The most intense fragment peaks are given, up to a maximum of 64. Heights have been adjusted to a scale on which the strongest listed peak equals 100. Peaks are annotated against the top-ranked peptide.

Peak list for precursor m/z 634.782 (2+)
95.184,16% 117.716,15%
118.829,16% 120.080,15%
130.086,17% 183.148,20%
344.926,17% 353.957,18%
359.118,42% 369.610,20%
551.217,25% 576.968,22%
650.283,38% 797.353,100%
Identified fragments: 551.217 y_4, 650.283 y_5, 797.353 y_6, 359.118 b_3, 120.080 F immonium
Putative IDs:
1) NDELFVC[+57.0215]SER: probable, 90%
Calculated mass: 1267.5503 Da
Explained intensity: 58%
Cleavages seen: 4 of 9
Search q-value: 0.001
Protein: leucine--tRNA ligase (GSPATT00004878001, A0BIY8)
Taxon: Paramecium tetraurelia
Neutral mass: 1267.549 Da

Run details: The specimen is from Paramecium tetraurelia. Protease: trypsin. The mass spectrometer used for acquisition was timsTOF Pro 2.